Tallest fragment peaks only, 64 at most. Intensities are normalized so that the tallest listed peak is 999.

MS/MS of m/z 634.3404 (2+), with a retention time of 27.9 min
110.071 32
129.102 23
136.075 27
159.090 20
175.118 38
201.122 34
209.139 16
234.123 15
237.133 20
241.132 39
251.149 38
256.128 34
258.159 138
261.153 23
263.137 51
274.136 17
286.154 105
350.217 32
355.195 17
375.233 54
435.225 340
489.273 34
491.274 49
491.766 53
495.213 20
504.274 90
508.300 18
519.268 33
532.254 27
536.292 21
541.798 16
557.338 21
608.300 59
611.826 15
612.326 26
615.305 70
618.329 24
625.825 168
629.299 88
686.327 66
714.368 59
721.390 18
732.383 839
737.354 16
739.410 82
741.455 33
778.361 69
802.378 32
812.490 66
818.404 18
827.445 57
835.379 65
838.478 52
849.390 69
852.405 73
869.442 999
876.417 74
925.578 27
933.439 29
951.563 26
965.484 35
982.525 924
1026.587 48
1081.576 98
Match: WVIHVEEISR, 0.99
Mods: none
Elemental formula: C58H90N16O16
Cleavages seen: 6 of 9
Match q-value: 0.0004
Protein: KOW domain-containing protein (PPAR00522_LOCUS8717, A0A7S0UUH6)
Observed mass: 1266.666 Da
Order not shown by the fragments: W1-V2, V5-E6, I8-S9
Identified fragments:
869.442,y7
982.525,y8
732.383,y6
435.225,y7 2+
625.825,precursor-NH3 2+
258.159,a2
286.154,b2
504.274,y4
615.305,y5-H2O
714.368,y6-H2O
375.233,y3
491.766,y8 2+
251.149,internal IH
175.118,y1
201.122,internal IS
110.071,H immonium
350.217,internal VIH
536.292,b4
237.133,internal HV
495.213,internal HVEE
159.090,W immonium
508.300,a4
209.139,internal HV-CO

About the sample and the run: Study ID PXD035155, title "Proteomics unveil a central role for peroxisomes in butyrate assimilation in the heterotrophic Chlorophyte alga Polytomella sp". The sample was sourced from Polytomella sp. SAG 198.80. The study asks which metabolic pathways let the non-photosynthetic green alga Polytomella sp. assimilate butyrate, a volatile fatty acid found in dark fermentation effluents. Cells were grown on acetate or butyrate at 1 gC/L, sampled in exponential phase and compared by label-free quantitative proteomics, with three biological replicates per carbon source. Experimental condition: strain: SAG 198.80; material: cells; medium: HAP medium with acetate (1 gC/L); time: exponential growth phase. Cleavage enzyme: trypsin. Source instrument: Q Exactive HF.